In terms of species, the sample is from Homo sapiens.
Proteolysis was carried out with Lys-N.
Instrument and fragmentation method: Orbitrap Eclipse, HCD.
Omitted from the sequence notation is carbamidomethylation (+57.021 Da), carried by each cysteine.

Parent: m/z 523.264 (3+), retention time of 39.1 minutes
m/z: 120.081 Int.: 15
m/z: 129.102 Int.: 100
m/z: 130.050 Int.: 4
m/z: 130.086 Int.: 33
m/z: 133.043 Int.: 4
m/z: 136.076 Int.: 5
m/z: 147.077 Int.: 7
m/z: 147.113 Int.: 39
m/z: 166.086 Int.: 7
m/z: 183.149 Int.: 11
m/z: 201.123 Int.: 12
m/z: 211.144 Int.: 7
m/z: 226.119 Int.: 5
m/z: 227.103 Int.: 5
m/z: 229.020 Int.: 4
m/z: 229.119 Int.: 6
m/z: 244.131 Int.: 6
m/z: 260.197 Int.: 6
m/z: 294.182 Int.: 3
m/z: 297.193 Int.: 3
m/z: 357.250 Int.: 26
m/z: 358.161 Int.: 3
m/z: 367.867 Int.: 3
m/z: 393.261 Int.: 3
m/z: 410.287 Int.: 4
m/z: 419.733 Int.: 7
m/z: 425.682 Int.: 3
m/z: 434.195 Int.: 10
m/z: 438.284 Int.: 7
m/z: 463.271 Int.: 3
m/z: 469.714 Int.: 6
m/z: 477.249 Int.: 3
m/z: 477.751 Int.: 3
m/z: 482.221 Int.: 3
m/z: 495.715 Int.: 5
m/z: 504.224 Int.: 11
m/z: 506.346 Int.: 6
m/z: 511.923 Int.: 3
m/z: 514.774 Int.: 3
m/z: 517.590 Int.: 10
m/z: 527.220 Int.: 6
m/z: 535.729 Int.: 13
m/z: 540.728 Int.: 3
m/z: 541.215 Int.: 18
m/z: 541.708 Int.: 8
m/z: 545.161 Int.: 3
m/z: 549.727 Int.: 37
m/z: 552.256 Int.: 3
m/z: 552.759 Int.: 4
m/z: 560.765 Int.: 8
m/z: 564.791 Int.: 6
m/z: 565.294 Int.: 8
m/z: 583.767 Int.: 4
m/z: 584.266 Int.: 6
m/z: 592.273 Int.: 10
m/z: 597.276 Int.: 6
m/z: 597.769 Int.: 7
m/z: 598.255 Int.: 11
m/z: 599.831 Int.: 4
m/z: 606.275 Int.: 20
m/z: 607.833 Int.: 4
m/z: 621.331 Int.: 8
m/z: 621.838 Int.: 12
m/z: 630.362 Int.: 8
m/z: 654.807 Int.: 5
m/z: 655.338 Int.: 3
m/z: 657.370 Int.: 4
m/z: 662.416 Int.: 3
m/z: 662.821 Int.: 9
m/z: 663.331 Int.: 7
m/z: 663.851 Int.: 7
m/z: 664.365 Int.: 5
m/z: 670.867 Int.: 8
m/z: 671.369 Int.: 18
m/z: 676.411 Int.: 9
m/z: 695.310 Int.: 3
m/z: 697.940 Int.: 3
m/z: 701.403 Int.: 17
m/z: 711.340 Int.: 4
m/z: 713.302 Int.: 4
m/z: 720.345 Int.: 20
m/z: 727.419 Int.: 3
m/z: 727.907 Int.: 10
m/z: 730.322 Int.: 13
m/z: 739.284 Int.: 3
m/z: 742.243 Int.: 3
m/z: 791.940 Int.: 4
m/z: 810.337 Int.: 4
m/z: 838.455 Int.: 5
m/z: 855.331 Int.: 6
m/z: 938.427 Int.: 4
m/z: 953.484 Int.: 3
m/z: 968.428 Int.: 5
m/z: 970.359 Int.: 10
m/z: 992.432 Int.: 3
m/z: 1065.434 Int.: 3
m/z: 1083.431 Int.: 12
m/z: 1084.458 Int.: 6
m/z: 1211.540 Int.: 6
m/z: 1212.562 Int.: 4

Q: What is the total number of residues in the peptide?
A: Its length is 13 residues.

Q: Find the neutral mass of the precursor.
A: 1566.770 Da. Working: subtract the proton mass 1.00728 from the m/z, then multiply by 3.

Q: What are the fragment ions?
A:
y1 +K 147.113
y2 +I 260.197
y3 +P 357.250
y5 +CI 630.362
y6 +A 701.403
y7 +H 838.455
y7(2+) 419.733
y8 +D 953.484
y8(2+) 477.249
y11(2+) +LEE 662.821
y12(2+) +D 720.345
b2 +KD 244.131
b6 730.322
b7(2+) +H 434.195
b8 +A 938.427
b8(2+) 469.714
b9(2+) +C 549.727
b10 +I 1211.540
b10(2+) 606.275
b11(2+) +P 654.807
b12(2+) +I 711.340
y1-H2O 129.102
y1-NH3 130.086
b2-H2O 226.119
b2-NH3 227.103
b5-H2O 597.276
b6-NH3 713.302
b7-NH3(2+) 425.682
b9-H2O(2+) 540.728
b9-NH3(2+) 541.215
b10-NH3(2+) 597.769
prec-NH3(3+) 517.590
internal IP-CO 183.149
internal DL-CO 201.123
internal IP 211.144
internal DL 229.119
internal DLE 358.161
internal HACI 482.221
C(cam) immonium 133.043
y8(2+) 13C 477.751

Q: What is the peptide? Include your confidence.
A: KDLEEDHACIPIK (0.99)

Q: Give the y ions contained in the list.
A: y1, y2, y3, y5, y6, y7, y8, y11 and y12.

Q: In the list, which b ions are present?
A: b2, b6, b7, b8, b9, b10, b11 and b12.